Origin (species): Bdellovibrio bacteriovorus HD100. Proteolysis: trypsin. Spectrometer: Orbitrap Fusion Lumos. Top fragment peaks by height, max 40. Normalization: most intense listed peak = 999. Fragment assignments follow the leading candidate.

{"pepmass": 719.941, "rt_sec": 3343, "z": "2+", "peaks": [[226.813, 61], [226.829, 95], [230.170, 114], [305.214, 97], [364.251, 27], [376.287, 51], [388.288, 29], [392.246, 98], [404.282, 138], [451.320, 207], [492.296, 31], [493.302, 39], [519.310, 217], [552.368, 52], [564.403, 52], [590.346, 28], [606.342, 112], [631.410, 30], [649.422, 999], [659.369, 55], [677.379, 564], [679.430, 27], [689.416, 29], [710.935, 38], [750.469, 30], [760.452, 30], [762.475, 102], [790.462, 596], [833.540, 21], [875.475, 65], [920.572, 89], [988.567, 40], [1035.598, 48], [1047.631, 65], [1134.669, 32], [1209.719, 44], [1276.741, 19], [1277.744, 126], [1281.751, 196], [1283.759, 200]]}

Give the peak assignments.
305.214 is intact tag | 364.251 is a1 | 392.246 is b1 | 451.320 is y1 | 564.403 is y2 | 590.346 is b3 | 679.430 is y3 | 689.416 is b4 | 710.935 is precursor-H2O++ | 750.469 is y4 | 760.452 is b5 | 875.475 is b6 | 988.567 is b7 | 1047.631 is y7

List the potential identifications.
(+304.21)-SPTVADIK(+304.21) (confidence 99%)

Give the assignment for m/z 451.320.
m/z 451.320 represents y1, namely the last residue (K), charge 1+.

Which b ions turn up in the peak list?
b1, b3, b4, b5, b6 and b7.

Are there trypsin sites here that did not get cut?
No site was missed.

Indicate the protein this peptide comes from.
Uncharacterized protein (Bd2795, Q6MJI2), residues 65 to 72.